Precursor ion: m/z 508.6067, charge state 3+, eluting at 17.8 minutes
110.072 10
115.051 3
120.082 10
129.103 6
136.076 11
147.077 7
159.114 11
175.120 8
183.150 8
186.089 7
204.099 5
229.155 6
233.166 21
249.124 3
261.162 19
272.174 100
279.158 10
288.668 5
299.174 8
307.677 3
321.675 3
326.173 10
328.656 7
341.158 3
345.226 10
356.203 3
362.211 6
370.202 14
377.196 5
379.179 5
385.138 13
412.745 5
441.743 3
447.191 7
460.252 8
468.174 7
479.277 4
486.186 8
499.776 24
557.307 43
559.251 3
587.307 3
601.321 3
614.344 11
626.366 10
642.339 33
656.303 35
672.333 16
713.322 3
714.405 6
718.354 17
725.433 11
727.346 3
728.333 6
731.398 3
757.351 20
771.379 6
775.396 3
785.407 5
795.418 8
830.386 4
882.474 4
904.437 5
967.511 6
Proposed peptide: YGRPPAPIDPDVAR
Probability correct: 0.99
Modifications: none; Theoretical neutral mass: 1522.7892 Da; Protein match: Oxaloacetate decarboxylase, alpha subunit (SAMN02745219_01775, A0A1M6GL86); Location: 372-385; Measured neutral mass: 1522.798 Da; Order taken from the database: Y1-R3, P4-A6, V12-A13
Matched peaks:
110.072 10 ?
115.051 3 ?
120.082 10 ?
129.103 6 ?
136.076 11 Y immonium
147.077 7 ?
159.114 11 ?
175.120 8 y1+
183.150 8 ?
186.089 7 ?
204.099 5 ?
229.155 6 ?
233.166 21 ?
249.124 3 ?
261.162 19 ?
272.174 100 ?
279.158 10 y5++
288.668 5 ?
299.174 8 ?
307.677 3 ?
321.675 3 b6++
326.173 10 int(PID)
328.656 7 ?
341.158 3 ?
345.226 10 y3+
356.203 3 ?
362.211 6 ?
370.202 14 b7++
377.196 5 b3+
379.179 5 ?
385.138 13 ?
412.745 5 ?
441.743 3 y8++
447.191 7 ?
460.252 8 y4+
468.174 7 ?
479.277 4 ?
486.186 8 ?
499.776 24 ?
557.307 43 y5+
559.251 3 ?
587.307 3 ?
601.321 3 ?
614.344 11 a6+
626.366 10 ?
642.339 33 b6+
656.303 35 ?
672.333 16 y6+
713.322 3 ?
714.405 6 ?
718.354 17 ?
725.433 11 ?
727.346 3 ?
728.333 6 ?
731.398 3 ?
757.351 20 ?
771.379 6 ?
775.396 3 ?
785.407 5 y7+
795.418 8 ?
830.386 4 ?
882.474 4 y8+
904.437 5 ?
967.511 6 b9+

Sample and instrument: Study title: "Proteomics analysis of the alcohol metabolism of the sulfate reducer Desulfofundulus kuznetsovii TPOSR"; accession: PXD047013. The sample was sourced from Desulfofundulus sp. TPOSR. Conditions of this sample: strain: TPOSR (DSM 110707); genome: GCF_011393055.1; material: cells; time: mid-exponential phase. The digest was prepared with trypsin. The spectra come from Orbitrap Exploris 480, and fragmentation was by HCD.